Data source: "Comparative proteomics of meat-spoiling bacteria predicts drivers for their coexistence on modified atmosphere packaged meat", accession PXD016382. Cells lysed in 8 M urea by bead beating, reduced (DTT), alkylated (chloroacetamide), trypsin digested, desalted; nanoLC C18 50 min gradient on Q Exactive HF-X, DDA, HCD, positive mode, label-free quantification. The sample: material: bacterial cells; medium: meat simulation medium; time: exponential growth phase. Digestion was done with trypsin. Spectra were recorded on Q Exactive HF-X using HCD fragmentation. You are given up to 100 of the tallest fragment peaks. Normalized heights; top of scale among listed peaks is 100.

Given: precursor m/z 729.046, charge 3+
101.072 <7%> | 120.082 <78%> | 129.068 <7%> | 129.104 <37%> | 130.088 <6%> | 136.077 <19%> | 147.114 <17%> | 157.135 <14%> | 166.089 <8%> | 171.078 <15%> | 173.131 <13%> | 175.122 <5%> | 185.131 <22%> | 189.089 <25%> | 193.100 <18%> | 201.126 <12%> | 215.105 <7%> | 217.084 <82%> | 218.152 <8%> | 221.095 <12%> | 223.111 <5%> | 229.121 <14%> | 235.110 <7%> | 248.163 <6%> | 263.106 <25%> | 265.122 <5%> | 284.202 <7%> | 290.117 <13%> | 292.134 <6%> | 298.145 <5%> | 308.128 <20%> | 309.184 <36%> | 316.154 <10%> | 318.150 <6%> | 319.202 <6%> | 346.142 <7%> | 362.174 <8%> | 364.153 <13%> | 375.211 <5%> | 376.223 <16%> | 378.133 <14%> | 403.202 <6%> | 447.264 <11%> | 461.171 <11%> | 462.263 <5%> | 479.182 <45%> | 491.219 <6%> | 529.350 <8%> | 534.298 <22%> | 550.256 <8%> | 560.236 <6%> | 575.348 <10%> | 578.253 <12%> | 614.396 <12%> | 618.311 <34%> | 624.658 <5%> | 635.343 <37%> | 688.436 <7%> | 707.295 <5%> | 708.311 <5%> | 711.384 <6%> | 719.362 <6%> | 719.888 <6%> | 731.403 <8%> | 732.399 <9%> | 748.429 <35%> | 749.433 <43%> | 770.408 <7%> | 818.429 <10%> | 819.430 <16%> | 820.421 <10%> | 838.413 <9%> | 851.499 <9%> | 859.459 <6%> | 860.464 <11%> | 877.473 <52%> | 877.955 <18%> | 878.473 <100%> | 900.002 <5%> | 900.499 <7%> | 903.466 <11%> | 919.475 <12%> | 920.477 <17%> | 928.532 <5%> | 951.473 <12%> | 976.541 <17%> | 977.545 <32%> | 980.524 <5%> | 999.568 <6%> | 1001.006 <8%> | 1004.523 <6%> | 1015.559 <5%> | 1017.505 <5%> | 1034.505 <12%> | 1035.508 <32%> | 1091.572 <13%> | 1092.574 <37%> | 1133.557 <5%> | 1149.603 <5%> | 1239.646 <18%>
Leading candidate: LAVM[Oxidation]SQSEKDTQYLLDVTK
Probability correct: 90%
Mods: oxidation on M4
Elemental formula: C94H157N23O34S
Calculated mass: 2184.0984 Da
Matched intensity: 15%
Bond coverage: 10 of 18
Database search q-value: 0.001
Source protein: 3-dehydroquinate dehydratase (KII88_07785, A0AB35G0G2)
Protein positions: 218-236
Organism: Leuconostoc gelidum
Observed mass: 2184.116 Da
Order not shown by the fragments: L1-A2, S5-Q6, S7-Q12, D16-V17
Explained peaks:
129.104 y1-H2O+
185.131 b2+
136.077 Imm-Y
877.955 y15++
147.114 y1+
157.135 a2+
951.473 y16++
919.475 y16-CH4SO++
575.348 y5+
851.499 y7+
1001.006 y17++
101.072 Imm-Q
770.408 y13++
688.436 y6+
284.202 b3+
248.163 y2+
130.088 y1-NH3+
462.263 y4+
Further peaks fit a co-eluting peptide: TDFDVELTSAGTAK, charge 2, m/z 727.86; its peaks: b2+ 217.084, y2+ 218.152, y3+ 319.202, b3+ 364.153, y4+ 376.223, y5+ 447.264, b4+ 479.182, y6+ 534.298, b5+ 578.253, y7+ 635.343, b6+ 707.295, y8+ 748.429, y9+ 877.473, y10+ 976.541, y11+ 1091.572